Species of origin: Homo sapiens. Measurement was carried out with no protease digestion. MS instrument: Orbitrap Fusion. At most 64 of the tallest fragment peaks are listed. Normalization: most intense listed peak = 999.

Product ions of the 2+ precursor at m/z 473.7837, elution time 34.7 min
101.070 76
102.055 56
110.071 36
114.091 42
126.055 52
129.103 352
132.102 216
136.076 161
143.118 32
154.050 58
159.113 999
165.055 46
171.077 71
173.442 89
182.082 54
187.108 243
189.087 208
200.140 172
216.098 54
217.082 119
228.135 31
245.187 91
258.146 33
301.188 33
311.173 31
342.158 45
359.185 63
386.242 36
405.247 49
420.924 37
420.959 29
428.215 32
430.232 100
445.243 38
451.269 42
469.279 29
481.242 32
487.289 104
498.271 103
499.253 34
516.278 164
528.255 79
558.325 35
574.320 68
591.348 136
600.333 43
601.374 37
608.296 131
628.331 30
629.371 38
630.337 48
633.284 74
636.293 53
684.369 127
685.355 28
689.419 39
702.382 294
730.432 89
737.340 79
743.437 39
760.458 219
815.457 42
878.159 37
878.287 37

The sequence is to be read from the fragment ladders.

The precursor's neutral mass is 945.553 Da, given m/z 473.7837 and charge 2+.

Series: y; read from: C-terminus; start: water plus a proton (19.018):
y1 132.102: +113.084 = L/I
y2 245.187: +113.085 = L/I
y(n) 689.419: +444.232 = an unread stretch
y(n) 760.458: +71.039 = A
Remainder from the last y ion to MH+: 186.10 = a gap that may be S + V (this step gives no order)

From the N-terminus, the b series, with one proton (1.007) as its origin:
b2 187.108: +186.101 = a gap that may be S + V (this step gives no order)
b3 258.146: +71.038 = A
b4 386.242: +128.096 = K
b5 487.289: +101.047 = T
b6 574.320: +87.031 = S
b7 702.382: +128.062 = Q
b8 815.457: +113.075 = L/I
Gap from the last b ion to MH+ - H2O: 113.09 = L/I

Partial sequence: [186.101]AKTSQLL. Read L as L or I.

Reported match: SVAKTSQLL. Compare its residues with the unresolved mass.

- SV: calculated 186.100, observed 186.101
The peptide's calculated mass is 945.549 Da.

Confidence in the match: confident
Fragment assignments: 101.07 = imm(Q); 114.09 = y1-H2O; 132.10 = y1; 159.11 = a2; 171.08 = int(TS-H2O); 187.11 = b2; 189.09 = int(TS); 200.14 = int(AK); 216.10 = int(SQ); 245.19 = y2; 258.15 = b3; 301.19 = int(AKT); 386.24 = b4; 430.23 = int(TSQL); 445.24 = int(KTSQ); 469.28 = b5-H2O; 487.29 = b5; 574.32 = b6; 684.37 = b7-H2O; 685.36 = b7-NH3; 689.42 = y6; 702.38 = b7; 743.44 = y7-NH3; 760.46 = y7; 815.46 = b8